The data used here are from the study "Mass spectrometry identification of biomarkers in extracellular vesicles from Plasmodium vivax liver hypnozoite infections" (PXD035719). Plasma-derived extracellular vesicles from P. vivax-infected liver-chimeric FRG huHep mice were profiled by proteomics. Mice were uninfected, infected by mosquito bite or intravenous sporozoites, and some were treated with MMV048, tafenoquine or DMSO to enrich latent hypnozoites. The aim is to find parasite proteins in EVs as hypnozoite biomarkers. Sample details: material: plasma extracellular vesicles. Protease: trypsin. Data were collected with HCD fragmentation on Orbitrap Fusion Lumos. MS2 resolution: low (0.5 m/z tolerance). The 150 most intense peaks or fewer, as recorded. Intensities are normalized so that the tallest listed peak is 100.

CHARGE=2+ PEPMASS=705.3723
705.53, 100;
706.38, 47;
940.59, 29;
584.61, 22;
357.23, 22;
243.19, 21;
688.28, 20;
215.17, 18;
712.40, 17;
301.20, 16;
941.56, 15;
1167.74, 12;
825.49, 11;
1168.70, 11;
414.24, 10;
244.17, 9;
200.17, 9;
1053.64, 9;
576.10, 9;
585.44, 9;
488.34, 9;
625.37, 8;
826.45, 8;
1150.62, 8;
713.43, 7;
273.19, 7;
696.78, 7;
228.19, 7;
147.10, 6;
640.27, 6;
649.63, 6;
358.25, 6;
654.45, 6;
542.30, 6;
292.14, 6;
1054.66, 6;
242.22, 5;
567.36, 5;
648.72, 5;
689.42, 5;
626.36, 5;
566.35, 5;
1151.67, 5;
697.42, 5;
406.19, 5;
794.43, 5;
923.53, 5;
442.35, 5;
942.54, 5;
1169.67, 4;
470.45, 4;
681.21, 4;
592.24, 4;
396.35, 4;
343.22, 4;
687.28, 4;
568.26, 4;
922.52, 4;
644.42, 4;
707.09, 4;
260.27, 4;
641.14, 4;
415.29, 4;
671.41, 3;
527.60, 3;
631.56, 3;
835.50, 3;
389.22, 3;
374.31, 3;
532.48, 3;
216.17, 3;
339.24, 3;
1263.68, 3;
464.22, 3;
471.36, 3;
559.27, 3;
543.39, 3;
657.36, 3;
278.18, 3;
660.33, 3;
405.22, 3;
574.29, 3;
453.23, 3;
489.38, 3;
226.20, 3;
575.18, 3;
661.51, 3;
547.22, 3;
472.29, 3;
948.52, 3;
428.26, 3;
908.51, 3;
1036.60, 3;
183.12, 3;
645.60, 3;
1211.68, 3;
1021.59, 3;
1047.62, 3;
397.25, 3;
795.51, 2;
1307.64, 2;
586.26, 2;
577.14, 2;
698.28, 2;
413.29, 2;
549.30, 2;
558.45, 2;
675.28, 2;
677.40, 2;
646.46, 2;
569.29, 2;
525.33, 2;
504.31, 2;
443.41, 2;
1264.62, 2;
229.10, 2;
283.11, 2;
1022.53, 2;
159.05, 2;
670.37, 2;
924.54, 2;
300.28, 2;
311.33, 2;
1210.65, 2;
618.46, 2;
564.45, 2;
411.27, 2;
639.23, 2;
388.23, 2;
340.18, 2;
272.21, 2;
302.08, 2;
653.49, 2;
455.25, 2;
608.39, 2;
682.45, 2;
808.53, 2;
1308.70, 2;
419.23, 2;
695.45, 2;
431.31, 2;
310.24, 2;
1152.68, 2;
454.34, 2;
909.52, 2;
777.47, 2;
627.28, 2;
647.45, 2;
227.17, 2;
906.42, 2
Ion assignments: 147.10 = y1 +K, 260.27 = y2 +L, 374.31 = y3 +N, 488.34 = y4 +N, 625.37 = y5 +H, 712.40 = y6 +S, 825.49 = y7 +L, 413.29 = y7(2+), 940.59 = y8 +D, 1053.64 = y9 +L, 1167.74 = y10 +N, 584.61 = y10(2+), 243.19 = b2 +LE, 357.23 = b3 +N, 922.52 = b8, 1036.60 = b9 +N, 1150.62 = b10 +N, 1263.68 = b11 +L, 242.22 = y2-H2O, 608.39 = y5-NH3, 695.45 = y6-NH3, 808.53 = y7-NH3, 923.53 = y8-NH3, 339.24 = b3-H2O, 453.23 = b4-NH3, 567.36 = b5-H2O, 215.17 = a2, 442.35 = a4, 670.37 = a6, 358.25 = b3 isotope, 489.38 = y4 isotope, 713.43 = y6 isotope, 924.54 = y8-NH3 isotope, 941.56 = y8 isotope, 1054.66 = y9 isotope, 1151.67 = b10 isotope, 1168.70 = y10 isotope, 1264.62 = b11 isotope
Sequences that fit: {"LENLDLSHNNLK": "very high"}
Modified residues: none
Calculated mass: 1408.7310 Da
Explained intensity: 35%
Order not fixed by the main ion series: L1-E2